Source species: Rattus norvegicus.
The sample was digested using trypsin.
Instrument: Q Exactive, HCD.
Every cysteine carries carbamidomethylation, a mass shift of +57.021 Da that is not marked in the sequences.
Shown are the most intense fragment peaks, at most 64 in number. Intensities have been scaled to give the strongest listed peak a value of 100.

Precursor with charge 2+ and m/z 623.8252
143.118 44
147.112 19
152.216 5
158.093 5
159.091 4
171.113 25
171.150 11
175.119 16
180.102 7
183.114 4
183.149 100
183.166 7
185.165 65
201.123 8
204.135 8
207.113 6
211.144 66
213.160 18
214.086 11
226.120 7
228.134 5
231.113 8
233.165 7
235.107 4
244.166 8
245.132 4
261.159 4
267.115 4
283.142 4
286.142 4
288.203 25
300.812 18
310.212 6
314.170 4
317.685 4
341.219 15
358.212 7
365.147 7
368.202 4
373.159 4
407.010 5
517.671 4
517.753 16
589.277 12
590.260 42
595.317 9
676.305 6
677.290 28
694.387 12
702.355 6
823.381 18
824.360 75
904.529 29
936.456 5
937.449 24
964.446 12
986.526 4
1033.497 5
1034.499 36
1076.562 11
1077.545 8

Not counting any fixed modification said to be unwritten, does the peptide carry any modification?
Yes, the peptide bears deamidation on Q8.

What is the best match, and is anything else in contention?
VIPLFSPQ[+0.9840]CGK
Chance of being right: 0.85

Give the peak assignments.
147.112 (y1), 185.165 (a2), 204.135 (y2), 213.160 (b2), 310.212 (b3), 358.212 (internal PLF), 517.753 (y9^2), 590.260 (y5), 677.290 (y6), 824.360 (y7), 937.449 (y8), 1034.499 (y9)

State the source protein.
Alcohol dehydrogenase 1 (Adh1, P06757), residues 90 to 100 (shared; other genes: 3).